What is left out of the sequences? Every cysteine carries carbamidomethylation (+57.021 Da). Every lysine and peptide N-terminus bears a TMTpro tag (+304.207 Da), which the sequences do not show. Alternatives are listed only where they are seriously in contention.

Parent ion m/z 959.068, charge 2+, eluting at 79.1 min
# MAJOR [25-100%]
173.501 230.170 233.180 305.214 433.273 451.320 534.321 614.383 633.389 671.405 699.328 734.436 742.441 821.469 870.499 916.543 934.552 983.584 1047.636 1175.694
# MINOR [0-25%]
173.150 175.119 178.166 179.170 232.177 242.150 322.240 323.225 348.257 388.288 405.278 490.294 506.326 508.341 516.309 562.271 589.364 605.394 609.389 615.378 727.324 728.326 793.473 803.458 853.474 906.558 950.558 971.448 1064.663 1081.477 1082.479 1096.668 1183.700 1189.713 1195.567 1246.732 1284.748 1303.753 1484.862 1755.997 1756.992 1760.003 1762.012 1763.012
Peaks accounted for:
451.32 → y1
614.38 → y2
671.41 → y3
742.44 → y4
870.50 → y5
983.58 → y6
1096.67 → y7
1183.70 → y8
1284.75 → y9
1484.86 → y11
433.27 → b1
534.32 → b2
633.39 → b3
734.44 → b4
821.47 → b5
934.55 → b6
1047.64 → b7
1175.69 → b8
1246.73 → b9
1303.75 → b10
853.47 → y5-NH3
516.31 → b2-H2O
615.38 → b3-H2O
803.46 → b5-H2O
916.54 → b6-H2O
405.28 → a1
506.33 → a2
605.39 → a3
793.47 → a5
906.56 → a6
950.56 → p-NH3++
242.15 → internal LQ
305.21 → whole tag
Peptide: QTVTSLLQAGYK - 99%
Formula: C74[13C]14H147N17[15N]4O25
Bonds covered: 11 of 11
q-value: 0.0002
Protein's organism: Rattus norvegicus

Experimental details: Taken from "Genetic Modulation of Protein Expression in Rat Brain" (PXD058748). Taxonomy: Rattus norvegicus. For digestion, trypsin was used. The instrument in this experiment was Orbitrap Fusion; ions were fragmented by HCD.